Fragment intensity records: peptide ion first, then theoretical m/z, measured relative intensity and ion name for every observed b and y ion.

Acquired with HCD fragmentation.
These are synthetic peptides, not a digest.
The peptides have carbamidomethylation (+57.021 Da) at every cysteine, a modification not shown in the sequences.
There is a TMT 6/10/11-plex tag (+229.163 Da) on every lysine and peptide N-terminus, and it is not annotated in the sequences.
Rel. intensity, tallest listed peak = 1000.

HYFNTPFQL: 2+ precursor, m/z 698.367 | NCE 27
    260.160   280 <y(2)>
    367.229   70 <b(1)>
    396.206   60 <b(4)(2+)>
    407.229   30 <y(3)>
    446.729   250 <b(5)(2+)>
    495.256   120 <b(6)(2+)>
    504.282   470 <y(4)>
    530.292   80 <b(2)>
    568.790   300 <b(7)(2+)>
    605.329   70 <y(5)>
    632.819   430 <b(8)(2+)>
    677.361   120 <b(3)>
    719.372   20 <y(6)>
    791.404   250 <b(4)>
    892.451   1000 <b(5)>
    1136.573   330 <b(7)>

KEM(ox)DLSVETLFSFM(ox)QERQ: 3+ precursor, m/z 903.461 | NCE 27
    147.076   150 <y(1)>
    303.178   230 <y(2)>
    358.739   80 <b(2)(2+)>
    432.220   80 <y(3)>
    471.211   50 <y(7)(2+)>
    489.770   780 <b(4)(2+)>
    544.745   90 <y(8)(2+)>
    546.312   220 <b(5)(2+)>
    560.279   100 <y(4)>
    589.828   270 <b(6)(2+)>
    639.362   450 <b(7)(2+)>
    651.811   50 <y(10)(2+)>
    703.884   720 <b(8)(2+)>
    707.314   150 <y(5)>
    754.408   690 <b(9)(2+)>
    810.950   1000 <b(10)(2+)>
    854.383   230 <y(6)>
    884.484   690 <b(11)(2+)>
    928.000   340 <b(12)(2+)>
    941.415   520 <y(7)>
    1001.534   70 <b(13)(2+)>
    1075.052   80 <b(14)(2+)>
    1088.483   610 <y(8)>
    1201.567   140 <y(9)>
    1203.602   110 <b(16)(2+)>
    1302.615   160 <y(10)>
    1406.760   50 <b(8)>
    1431.657   110 <y(11)>

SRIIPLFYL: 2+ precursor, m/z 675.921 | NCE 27
    132.102   20 <y(1)>
    295.165   420 <y(2)>
    350.239   40 <b(4)(2+)>
    398.766   40 <b(5)(2+)>
    442.234   40 <y(3)>
    455.308   140 <b(6)(2+)>
    473.303   20 <b(2)>
    528.842   710 <b(7)(2+)>
    586.387   20 <b(3)>
    610.374   1000 <b(8)(2+)>
    652.370   120 <y(5)>
    699.471   160 <b(4)>
    909.608   80 <b(6)>
    1056.677   170 <b(7)>
    1219.740   10 <b(8)>

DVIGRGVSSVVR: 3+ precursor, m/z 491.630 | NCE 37
    175.119   917 <y(1)>
    274.187   62 <y(2)>
    345.197   406 <b(1)>
    373.256   73 <y(3)>
    385.740   240 <b(5)(2+)>
    414.250   42 <b(6)(2+)>
    444.266   698 <b(2)>
    458.770   83 <y(9)(2+)>
    460.288   198 <y(4)>
    463.785   52 <b(7)(2+)>
    507.301   125 <b(8)(2+)>
    515.312   135 <y(10)(2+)>
    547.320   854 <y(5)>
    550.817   1000 <b(9)(2+)>
    557.350   406 <b(3)>
    564.846   938 <y(11)(2+)>
    600.351   802 <b(10)(2+)>
    614.371   188 <b(4)>
    646.388   167 <y(6)>
    649.885   344 <b(11)(2+)>
    703.410   750 <y(7)>
    827.494   52 <b(6)>
    916.532   21 <y(9)>
    926.562   42 <b(7)>
    1013.594   52 <b(8)>
    1100.626   73 <b(9)>
    1199.695   62 <b(10)>

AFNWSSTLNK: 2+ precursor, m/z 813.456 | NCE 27
    301.207   1000 <b(1)>
    376.276   667 <y(1)>
    448.276   667 <b(2)>
    490.319   667 <y(2)>
    562.319   1000 <b(3)>
    748.398   667 <b(4)>
    791.482   667 <y(5)>
    835.430   333 <b(5)>
    878.514   667 <y(6)>

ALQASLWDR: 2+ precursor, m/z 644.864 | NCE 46
    175.119   1000 <y(1)>
    290.146   90 <y(2)>
    301.207   660 <b(1)>
    414.291   440 <b(2)>
    476.225   80 <y(3)>
    542.350   550 <b(3)>
    589.309   40 <y(4)>
    613.387   370 <b(4)>
    676.341   50 <y(5)>
    700.419   320 <b(5)>
    747.378   60 <y(6)>
    813.503   20 <b(6)>
    875.437   30 <y(7)>
    988.521   30 <y(8)>

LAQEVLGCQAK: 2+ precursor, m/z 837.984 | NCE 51
    343.254   1000 <b(1)>
    376.276   200 <y(1)>
    414.291   690 <b(2)>
    447.313   110 <y(2)>
    542.350   630 <b(3)>
    575.371   20 <y(3)>
    671.393   520 <b(4)>
    770.461   80 <b(5)>
    792.424   20 <y(5)>
    883.545   10 <b(6)>

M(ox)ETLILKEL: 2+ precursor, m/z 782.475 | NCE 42
    377.206   190 <b(1)>
    506.248   130 <b(2)>
    607.296   170 <b(3)>
    618.402   1000 <y(3)>
    652.407   30 <b(7)(2+)>
    720.380   180 <b(4)>
    731.486   950 <y(4)>
    833.464   110 <b(5)>
    844.570   410 <y(5)>
    946.548   30 <b(6)>
    957.655   390 <y(6)>
    1058.702   180 <y(7)>
    1187.745   150 <y(8)>